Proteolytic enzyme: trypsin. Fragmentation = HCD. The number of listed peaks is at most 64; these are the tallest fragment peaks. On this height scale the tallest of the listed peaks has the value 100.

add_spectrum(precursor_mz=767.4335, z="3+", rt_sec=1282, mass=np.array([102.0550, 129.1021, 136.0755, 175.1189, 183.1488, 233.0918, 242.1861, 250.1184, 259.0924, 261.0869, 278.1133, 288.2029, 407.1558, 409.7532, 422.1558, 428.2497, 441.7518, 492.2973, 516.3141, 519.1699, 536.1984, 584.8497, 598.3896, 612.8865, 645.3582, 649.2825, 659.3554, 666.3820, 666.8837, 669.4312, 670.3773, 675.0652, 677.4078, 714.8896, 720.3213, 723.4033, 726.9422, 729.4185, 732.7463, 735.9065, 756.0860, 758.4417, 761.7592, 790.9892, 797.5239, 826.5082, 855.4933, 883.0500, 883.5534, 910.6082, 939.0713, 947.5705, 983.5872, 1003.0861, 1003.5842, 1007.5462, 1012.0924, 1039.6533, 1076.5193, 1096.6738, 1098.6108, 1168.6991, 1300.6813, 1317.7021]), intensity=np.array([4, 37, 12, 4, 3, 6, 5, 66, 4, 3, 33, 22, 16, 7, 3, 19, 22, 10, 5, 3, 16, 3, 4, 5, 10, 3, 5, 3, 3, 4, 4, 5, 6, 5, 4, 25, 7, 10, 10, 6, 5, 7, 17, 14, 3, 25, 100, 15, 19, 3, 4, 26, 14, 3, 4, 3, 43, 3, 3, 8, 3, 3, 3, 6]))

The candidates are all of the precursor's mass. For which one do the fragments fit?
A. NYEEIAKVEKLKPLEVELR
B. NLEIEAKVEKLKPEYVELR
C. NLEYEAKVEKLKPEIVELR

Answer: A (NYEEIAKVEKLKPLEVELR).

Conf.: 99%
Assigned peaks:
102.0550  imm E
136.0755  imm Y
175.1189  y1+
242.1861  internal-KL
250.1184  a2+
259.0924  internal-EE
261.0869  b2-NH3+
278.1133  b2+
288.2029  y2+
407.1558  b3+
422.1558  internal-YEE
428.2497  y7++
492.2973  y8++
516.3141  y4+
519.1699  b4-NH3+
536.1984  b4+
612.8865  y10++
645.3582  y5+
649.2825  b5+
659.3554  b11++
675.0652  y17+++
677.4078  y11++
714.8896  b12-NH3++
720.3213  b6+
723.4033  b12++
726.9422  y12++
729.4185  y18+++
758.4417  y6+
761.7592  prec-NH3+++
790.9892  y13++
826.5082  y14++
855.4933  y7+
883.0500  y15++
883.5534  y15++ isotope
947.5705  y16++
983.5872  y8+
1003.0861  y17-H2O++
1003.5842  y17-NH3++
1012.0924  y17++
1076.5193  b9+
1096.6738  y9+
1300.6813  b11-NH3+
1317.7021  b11+